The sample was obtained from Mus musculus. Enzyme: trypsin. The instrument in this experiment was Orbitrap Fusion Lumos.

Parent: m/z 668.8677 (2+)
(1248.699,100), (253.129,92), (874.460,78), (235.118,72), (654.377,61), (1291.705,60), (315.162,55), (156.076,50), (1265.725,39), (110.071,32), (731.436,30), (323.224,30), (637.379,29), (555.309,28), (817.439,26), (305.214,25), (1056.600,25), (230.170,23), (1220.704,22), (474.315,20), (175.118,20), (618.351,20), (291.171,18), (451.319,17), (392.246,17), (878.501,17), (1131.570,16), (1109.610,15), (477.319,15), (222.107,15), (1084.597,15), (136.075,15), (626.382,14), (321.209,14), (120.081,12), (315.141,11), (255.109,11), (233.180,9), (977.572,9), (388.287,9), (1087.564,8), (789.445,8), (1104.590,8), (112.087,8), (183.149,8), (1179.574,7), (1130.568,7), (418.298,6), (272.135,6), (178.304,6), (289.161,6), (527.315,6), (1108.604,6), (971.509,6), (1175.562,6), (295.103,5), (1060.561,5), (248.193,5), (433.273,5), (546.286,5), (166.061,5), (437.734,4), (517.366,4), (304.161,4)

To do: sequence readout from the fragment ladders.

Charge 2+ and m/z 668.8677 put the neutral mass of the precursor at 1335.721 Da.

b ladder, starting at 1.007 for a proton, read from the N-terminus:
b1 392.246: +391.239 = S with the terminal +304.21
b2 555.309: +163.063 = Y
b3 654.377: +99.068 = V
b4 817.439: +163.062 = Y
b5 874.460: +57.021 = G
b6 971.509: +97.049 = P
b7 1084.597: +113.088 = L/I
Spacing between the final b ion and MH+ minus water: 234.12 = maybe H + P; order not shown

From these steps alone: [TMTpro]-SYVYGPL{234.12}. Any L could be I.

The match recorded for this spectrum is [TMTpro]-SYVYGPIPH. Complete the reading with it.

234.12 = PH (calculated 234.112)
Whole peptide: calculated 1335.715 Da, measured 1335.721.

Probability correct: 99%
Annotated peaks: 110.071 immonium H, 136.075 immonium Y, 156.076 y1, 235.118 y2-H2O, 253.129 y2, 305.214 whole tag, 392.246 b1, 527.315 a2, 555.309 b2, 626.382 a3, 654.377 b3, 789.445 a4, 817.439 b4, 874.460 b5, 971.509 b6, 1056.600 a7, 1084.597 b7